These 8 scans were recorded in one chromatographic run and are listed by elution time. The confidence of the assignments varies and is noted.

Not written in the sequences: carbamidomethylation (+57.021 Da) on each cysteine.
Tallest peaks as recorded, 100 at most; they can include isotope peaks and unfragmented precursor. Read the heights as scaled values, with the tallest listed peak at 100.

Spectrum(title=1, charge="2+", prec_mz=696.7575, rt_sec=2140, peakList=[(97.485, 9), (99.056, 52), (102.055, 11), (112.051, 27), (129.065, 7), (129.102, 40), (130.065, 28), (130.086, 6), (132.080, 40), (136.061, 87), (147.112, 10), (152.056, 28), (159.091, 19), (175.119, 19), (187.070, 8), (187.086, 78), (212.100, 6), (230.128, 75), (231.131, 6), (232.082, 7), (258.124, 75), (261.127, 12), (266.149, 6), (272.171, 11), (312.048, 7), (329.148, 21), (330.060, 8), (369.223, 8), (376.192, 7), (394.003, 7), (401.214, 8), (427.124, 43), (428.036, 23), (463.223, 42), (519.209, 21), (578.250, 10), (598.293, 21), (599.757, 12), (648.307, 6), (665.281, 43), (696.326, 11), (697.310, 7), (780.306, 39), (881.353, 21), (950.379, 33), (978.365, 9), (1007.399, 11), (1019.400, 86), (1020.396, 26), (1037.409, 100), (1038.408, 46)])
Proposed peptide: AWSS[+79.9663]TDSDSSNR, probable or AWS[+79.9663]STDSDSSNR, outside chance
Same sequence; the site is what is uncertain.
Calculated mass: 1391.4991 Da; Mass error: +1.0 ppm; Intensity explained: 41%; Observed mass: 1391.500 Da
Peak labels, taking the likeliest candidate: 159.091 imm W, 175.119 y1, 230.128 a2, 231.131 a2 isotope, 258.124 b2, 376.192 y3, 463.223 y4, 519.209 y10-H3PO4²⁺, 578.250 y5, 665.281 y6, 780.306 y7, 881.353 y8, 950.379 y9-H3PO4, 1037.409 y10-H3PO4, 1038.408 y10-H3PO4 isotope

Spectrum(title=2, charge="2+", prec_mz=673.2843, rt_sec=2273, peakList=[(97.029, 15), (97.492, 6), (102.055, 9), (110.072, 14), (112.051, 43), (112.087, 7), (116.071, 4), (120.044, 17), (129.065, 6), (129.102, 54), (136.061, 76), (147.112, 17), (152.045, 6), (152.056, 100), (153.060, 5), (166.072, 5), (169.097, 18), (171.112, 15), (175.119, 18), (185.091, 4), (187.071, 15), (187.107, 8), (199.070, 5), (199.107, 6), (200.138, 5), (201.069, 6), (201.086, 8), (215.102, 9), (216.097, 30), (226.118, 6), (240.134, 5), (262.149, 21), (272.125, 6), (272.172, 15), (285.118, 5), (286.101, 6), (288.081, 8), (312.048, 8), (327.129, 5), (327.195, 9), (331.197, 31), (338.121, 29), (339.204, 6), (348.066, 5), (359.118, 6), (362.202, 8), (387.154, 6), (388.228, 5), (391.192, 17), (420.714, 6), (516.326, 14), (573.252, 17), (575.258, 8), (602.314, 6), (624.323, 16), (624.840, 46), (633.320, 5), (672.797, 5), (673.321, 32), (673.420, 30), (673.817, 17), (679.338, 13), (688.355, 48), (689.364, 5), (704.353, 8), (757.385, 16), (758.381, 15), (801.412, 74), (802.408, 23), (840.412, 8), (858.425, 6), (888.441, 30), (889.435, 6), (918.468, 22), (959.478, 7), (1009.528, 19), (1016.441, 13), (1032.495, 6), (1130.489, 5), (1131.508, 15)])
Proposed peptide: TNSSTS[+79.9663]PSLESR, probable
Calculated mass: 1344.5559 Da; Mass error: -1.3 ppm; Intensity explained: 15%; Observed mass: 1344.554 Da
Peak labels: 102.055 imm E, 112.087 imm R-NH3, 175.119 y1, 199.070 b2-NH3, 216.097 b2, 262.149 y2, 285.118 b3-H2O, 286.101 b3-NH3, 391.192 y3, 688.355 y6, 689.364 y6 isotope, 757.385 y7-H3PO4, 858.425 y8-H3PO4, 1032.495 y10-H3PO4

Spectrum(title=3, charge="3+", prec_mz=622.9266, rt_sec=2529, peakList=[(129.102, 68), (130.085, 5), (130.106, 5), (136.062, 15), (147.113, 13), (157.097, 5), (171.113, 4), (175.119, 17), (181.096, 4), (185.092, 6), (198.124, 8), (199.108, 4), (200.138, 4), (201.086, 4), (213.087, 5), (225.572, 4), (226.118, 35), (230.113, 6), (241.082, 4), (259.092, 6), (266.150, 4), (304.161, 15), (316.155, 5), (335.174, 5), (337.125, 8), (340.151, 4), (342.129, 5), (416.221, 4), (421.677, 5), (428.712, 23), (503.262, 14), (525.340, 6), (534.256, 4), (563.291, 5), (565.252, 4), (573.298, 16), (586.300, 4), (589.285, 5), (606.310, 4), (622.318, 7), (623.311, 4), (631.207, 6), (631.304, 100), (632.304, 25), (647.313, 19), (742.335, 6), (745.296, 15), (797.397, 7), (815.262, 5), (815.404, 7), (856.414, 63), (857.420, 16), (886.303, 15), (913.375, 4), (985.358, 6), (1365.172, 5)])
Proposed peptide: TQT[+79.9663]PPAS[+79.9663]PAPQPTEER, probable
Calculated mass: 1865.7598 Da; Mass error: -1.0 ppm; Intensity explained: 56%; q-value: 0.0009; Observed mass: 1865.758 Da
Peak labels: 171.113 internal-PT-CO, 175.119 y1, 181.096 internal-PT-H2O, 198.124 internal-PQ-CO, 199.108 internal-PT, 213.087 b2-NH3, 226.118 internal-PQ, 230.113 b2, 241.082 internal-EE-H2O, 259.092 internal-EE, 266.150 internal-PPA, 304.161 y2, 316.155 y5²⁺, 428.712 y7²⁺, 534.256 y4, 631.304 y5, 632.304 y5 isotope, 742.335 y6-NH3, 745.296 b7-H3PO4, 856.414 y7, 857.420 y7 isotope, 913.375 b9-H3PO4

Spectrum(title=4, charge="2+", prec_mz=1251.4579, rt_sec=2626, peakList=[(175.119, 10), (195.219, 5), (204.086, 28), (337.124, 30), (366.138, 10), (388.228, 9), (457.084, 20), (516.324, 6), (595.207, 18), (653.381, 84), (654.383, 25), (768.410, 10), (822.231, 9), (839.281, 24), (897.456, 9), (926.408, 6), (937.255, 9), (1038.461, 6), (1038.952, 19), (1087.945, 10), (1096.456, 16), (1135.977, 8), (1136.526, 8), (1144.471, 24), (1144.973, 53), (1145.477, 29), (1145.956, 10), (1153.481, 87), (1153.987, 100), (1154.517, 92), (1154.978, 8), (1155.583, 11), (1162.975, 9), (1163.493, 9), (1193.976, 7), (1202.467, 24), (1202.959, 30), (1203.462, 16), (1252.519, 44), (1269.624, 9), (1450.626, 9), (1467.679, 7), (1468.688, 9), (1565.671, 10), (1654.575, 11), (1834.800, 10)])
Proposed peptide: DDS[+79.9663]HSAEDS[+79.9663]EDEKEDHKNVR, uncertain or DDSHS[+79.9663]AEDS[+79.9663]EDEKEDHKNVR, uncertain
Same sequence; the site is what is uncertain.
Observed mass: 2500.901 Da
Peak labels, taking the likeliest candidate: 175.119 y1, 388.228 y3, 516.324 y4, 595.207 b6-H3PO4, 653.381 y5, 654.383 y5 isotope, 768.410 y6, 822.231 b7, 839.281 b8-H3PO4, 897.456 y7, 937.255 b8, 1144.973 y19-H3PO4²⁺, 1145.477 y19-H3PO4²⁺ isotope, 1202.467 precursor-H3PO4²⁺, 1202.959 precursor-H3PO4²⁺ isotope, 1203.462 precursor-H3PO4²⁺ 2nd isotope, 1269.624 y10, 1467.679 y12-H3PO4, 1468.688 y12-H3PO4 isotope, 1565.671 y12

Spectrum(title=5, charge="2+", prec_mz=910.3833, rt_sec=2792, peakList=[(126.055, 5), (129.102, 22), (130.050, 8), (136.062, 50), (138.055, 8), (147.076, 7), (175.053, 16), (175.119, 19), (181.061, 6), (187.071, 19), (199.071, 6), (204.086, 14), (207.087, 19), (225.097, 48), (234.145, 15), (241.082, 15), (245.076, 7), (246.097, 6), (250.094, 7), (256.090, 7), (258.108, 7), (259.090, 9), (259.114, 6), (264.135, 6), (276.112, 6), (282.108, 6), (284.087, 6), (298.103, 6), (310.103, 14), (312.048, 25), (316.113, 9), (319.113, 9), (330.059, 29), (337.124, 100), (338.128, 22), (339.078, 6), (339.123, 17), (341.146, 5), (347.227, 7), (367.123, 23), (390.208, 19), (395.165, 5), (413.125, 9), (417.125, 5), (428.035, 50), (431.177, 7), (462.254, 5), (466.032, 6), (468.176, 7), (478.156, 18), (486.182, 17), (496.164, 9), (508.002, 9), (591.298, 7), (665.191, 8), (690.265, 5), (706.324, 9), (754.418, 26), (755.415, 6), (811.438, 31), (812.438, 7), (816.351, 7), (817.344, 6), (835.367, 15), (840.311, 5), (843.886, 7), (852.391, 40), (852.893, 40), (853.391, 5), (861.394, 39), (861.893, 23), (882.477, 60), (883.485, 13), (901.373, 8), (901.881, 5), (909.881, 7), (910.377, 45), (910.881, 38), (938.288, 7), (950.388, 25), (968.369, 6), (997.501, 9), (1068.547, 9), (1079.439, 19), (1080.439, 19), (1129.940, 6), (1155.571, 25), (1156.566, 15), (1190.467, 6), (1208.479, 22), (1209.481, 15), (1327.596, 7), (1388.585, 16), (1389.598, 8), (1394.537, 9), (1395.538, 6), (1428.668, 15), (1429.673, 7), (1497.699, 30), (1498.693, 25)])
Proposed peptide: HSS[+79.9663]TGDSADAGPPAVGSAR, probable or HSST[+79.9663]GDSADAGPPAVGSAR, outside chance
Same sequence; the site is what is uncertain.
Calculated mass: 1818.7534 Da; Mass error: -0.7 ppm; Intensity explained: 39%; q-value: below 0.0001; Observed mass: 1818.752 Da
Peak labels, taking the likeliest candidate: 175.119 y1, 207.087 b2-H2O, 225.097 b2, 258.108 internal-ADA, 341.146 internal-DAGP, 390.208 y4, 395.165 b4-H3PO4, 496.164 b10-H2O²⁺, 665.191 b6, 706.324 y16-NH3²⁺, 754.418 y8, 755.415 y8 isotope, 811.438 y9, 812.438 y9 isotope, 840.311 b9-H3PO4, 861.394 precursor-H3PO4²⁺, 861.893 precursor-H3PO4²⁺ isotope, 882.477 y10, 883.485 y10 isotope, 901.373 precursor-H2O²⁺, 901.881 precursor-H2O²⁺ isotope, 910.377 precursor²⁺, 910.881 precursor²⁺ isotope, 938.288 b9, 968.369 b11-H3PO4, 997.501 y11, 1068.547 y12, 1155.571 y13, 1156.566 y13 isotope, 1428.668 y16, 1429.673 y16 isotope, 1497.699 y17-H3PO4, 1498.693 y17-H3PO4 isotope

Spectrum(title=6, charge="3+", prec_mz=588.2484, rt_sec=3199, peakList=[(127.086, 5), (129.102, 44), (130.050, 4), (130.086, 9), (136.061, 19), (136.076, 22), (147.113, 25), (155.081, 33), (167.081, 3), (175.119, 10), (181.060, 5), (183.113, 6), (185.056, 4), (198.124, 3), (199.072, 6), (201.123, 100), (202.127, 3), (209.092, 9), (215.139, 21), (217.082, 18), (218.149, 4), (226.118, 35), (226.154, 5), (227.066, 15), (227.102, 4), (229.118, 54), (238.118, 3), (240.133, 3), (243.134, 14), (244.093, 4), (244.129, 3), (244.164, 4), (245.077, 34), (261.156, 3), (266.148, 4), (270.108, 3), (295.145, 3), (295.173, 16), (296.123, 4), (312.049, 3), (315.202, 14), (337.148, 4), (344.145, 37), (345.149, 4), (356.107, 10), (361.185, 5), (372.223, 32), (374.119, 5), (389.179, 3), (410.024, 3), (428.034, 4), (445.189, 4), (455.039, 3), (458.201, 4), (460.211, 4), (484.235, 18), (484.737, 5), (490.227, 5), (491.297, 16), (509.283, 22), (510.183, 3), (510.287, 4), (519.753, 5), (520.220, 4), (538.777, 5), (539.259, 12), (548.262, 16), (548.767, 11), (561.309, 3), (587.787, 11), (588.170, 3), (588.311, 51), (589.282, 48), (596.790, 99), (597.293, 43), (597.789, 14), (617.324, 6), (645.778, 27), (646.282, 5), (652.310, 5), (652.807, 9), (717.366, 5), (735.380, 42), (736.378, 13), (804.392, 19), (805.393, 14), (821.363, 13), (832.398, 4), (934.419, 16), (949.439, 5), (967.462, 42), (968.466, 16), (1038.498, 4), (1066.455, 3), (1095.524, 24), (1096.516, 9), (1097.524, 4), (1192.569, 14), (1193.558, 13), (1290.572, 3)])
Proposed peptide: VEDEPGAYS[+79.9663]PEHGPAK, secure
Calculated mass: 1761.7247 Da; Mass error: -0.8 ppm; Intensity explained: 68%; Observed mass: 1761.723 Da
Peak labels: 127.086 internal-PG-CO, 129.102 y1-H2O, 130.086 y1-NH3, 136.076 imm Y, 147.113 y1, 155.081 internal-PG, 201.123 a2, 202.127 a2 isotope, 209.092 internal-EP-H2O, 217.082 internal-ED-CO, 218.149 y2, 226.118 internal-PGA, 227.066 internal-ED-H2O, 227.102 internal-EP, 229.118 b2, 245.077 internal-ED, 315.202 y3, 344.145 b3, 345.149 b3 isotope, 356.107 internal-EDE-H2O, 372.223 y4, 374.119 internal-EDE, 389.179 internal-PGAY, 484.235 y9-H3PO4²⁺, 484.737 y9-H3PO4²⁺ isotope, 509.283 y5, 510.287 y5 isotope, 519.753 y10-H3PO4²⁺, 548.262 y11-H3PO4²⁺, 548.767 y11-H3PO4²⁺ isotope, 596.790 y12-H3PO4²⁺, 597.293 y12-H3PO4²⁺ isotope, 645.778 y12²⁺, 646.282 y12²⁺ isotope, 717.366 y7-H2O, 735.380 y7, 736.378 y7 isotope, 804.392 y8-H3PO4, 805.393 y8-H3PO4 isotope, 967.462 y9-H3PO4, 968.466 y9-H3PO4 isotope, 1038.498 y10-H3PO4, 1095.524 y11-H3PO4, 1192.569 y12-H3PO4

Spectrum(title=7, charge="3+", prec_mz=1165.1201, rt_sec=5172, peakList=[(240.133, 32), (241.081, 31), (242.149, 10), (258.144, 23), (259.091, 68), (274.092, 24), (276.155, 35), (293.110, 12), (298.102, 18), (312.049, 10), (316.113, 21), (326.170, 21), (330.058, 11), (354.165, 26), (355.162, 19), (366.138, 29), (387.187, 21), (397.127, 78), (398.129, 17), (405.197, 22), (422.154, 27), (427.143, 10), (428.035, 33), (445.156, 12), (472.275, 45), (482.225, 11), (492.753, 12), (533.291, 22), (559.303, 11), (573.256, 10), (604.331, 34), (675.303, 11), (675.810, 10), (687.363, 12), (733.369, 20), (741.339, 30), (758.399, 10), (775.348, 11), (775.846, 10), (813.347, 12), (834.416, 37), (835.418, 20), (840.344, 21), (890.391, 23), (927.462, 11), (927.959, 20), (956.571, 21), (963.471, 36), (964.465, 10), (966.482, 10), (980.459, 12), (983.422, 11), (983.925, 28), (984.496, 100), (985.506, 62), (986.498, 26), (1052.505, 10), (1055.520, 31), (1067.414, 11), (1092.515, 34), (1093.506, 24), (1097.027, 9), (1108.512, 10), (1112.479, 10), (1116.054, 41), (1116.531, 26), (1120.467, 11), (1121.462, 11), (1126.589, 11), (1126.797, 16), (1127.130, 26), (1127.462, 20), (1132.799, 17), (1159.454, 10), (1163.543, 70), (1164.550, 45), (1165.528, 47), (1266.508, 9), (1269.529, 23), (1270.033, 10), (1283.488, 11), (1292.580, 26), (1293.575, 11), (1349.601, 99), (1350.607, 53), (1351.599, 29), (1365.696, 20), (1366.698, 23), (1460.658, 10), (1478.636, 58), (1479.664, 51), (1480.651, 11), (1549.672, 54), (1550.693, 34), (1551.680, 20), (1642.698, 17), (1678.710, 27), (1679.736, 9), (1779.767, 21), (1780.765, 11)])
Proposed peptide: EGSS[+79.9663]EKEEGEQEEGETEAEGEAEETEAKEEK, uncertain or EGS[+79.9663]SEKEEGEQEEGETEAEGEAEETEAKEEK, uncertain
Same sequence; the site is what is uncertain.
Observed mass: 3492.338 Da
Peak labels, taking the likeliest candidate: 258.144 y2-H2O, 276.155 y2, 298.102 internal-EEG-H2O, 316.113 internal-EEG, 387.187 y3-H2O, 405.197 y3, 445.156 internal-EEGE, 482.225 y8²⁺, 533.291 y4, 573.256 y10-H2O²⁺, 604.331 y5, 675.303 y12²⁺, 675.810 y12²⁺ isotope, 733.369 y6, 775.348 y14²⁺, 775.846 y14²⁺ isotope, 834.416 y7, 835.418 y7 isotope, 890.391 y16²⁺, 963.471 y8, 983.422 y18²⁺, 1092.515 y9, 1112.479 y20²⁺, 1159.454 precursor-NH3³⁺, 1269.529 y23²⁺, 1270.033 y23²⁺ isotope, 1292.580 y11, 1293.575 y11 isotope, 1349.601 y12, 1350.607 y12 isotope, 1351.599 y12 2nd isotope, 1460.658 y13-H2O, 1478.636 y13, 1549.672 y14, 1678.710 y15, 1779.767 y16, 1780.765 y16 isotope

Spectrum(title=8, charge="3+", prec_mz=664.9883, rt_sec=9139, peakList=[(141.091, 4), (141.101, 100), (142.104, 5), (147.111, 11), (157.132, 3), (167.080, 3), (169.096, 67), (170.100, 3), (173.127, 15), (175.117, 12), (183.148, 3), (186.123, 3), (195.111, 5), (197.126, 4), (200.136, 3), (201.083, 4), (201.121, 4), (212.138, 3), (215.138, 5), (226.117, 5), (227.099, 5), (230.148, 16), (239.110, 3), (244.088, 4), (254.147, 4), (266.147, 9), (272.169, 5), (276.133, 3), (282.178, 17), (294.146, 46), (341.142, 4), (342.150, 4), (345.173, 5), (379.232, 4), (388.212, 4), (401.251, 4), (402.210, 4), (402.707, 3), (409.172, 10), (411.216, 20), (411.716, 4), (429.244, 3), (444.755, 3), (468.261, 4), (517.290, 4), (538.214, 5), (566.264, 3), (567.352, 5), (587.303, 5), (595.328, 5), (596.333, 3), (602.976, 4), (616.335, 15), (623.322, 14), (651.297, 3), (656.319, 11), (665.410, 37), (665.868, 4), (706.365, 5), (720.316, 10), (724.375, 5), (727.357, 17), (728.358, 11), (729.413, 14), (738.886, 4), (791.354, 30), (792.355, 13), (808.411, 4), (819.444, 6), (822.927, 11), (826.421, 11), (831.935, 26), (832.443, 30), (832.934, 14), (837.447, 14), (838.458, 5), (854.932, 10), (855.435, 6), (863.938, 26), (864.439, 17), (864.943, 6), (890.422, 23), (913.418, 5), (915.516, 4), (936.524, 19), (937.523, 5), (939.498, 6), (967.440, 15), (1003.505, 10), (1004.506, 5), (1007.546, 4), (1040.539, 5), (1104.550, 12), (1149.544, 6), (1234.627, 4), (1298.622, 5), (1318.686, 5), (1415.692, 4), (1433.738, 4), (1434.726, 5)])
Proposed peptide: APPALFGHTLVAS[+79.9663]LEDM[+15.9949]K, secure
Calculated mass: 1991.9428 Da; Mass error: +0.2 ppm; Intensity explained: 50%; Observed mass: 1991.943 Da
Peak labels: 141.101 a2, 142.104 a2 isotope, 147.111 y1, 169.096 b2, 170.100 b2 isotope, 195.111 internal-PP, 197.126 internal-TL-H2O, 215.138 internal-TL, 230.148 y2-CH4SO, 239.110 internal-HT, 266.147 b3, 276.133 y2-H2O, 282.178 internal-PAL, 294.146 y2, 342.150 internal-FGH, 345.173 y3-CH4SO, 379.232 internal-PPAL, 409.172 y3, 429.244 internal-PALF, 538.214 y4, 587.303 y5-CH4SO, 623.322 internal-PALFGH, 651.297 y5, 720.316 y6-H3PO4, 791.354 y7-H3PO4, 792.355 y7-H3PO4 isotope, 863.938 y16-H3PO4²⁺, 864.439 y16-H3PO4²⁺ isotope, 864.943 y16-H3PO4²⁺ 2nd isotope, 890.422 y8-H3PO4, 1003.505 y9-H3PO4, 1004.506 y9-H3PO4 isotope, 1104.550 y10-H3PO4, 1298.622 y12-H3PO4

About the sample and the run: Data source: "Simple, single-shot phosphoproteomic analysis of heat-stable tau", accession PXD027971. Species in the dataset: Macaca mulatta and Rattus norvegicus. The study develops an antibody-free, single-shot LC-MS/MS method to profile phosphorylation across the whole heat-stable tau protein, first in young versus aged rat frontal cortex and then in rhesus macaque prefrontal cortex. Macaques of different ages, young (<18 years) and aged (>18 years), including an aged animal with known low tau phosphorylation, were analysed. Each sample was run as total lysate and after TiO2 phosphopeptide enrichment, using either DTT or TCEP reduction. The sample: material: dorsolateral prefrontal cortex; time: 15.5 years of age; age group: young; extract: heat-stable fraction, TiO2 phosphopeptide enrichment. The digest was prepared with trypsin. The data come from Q Exactive.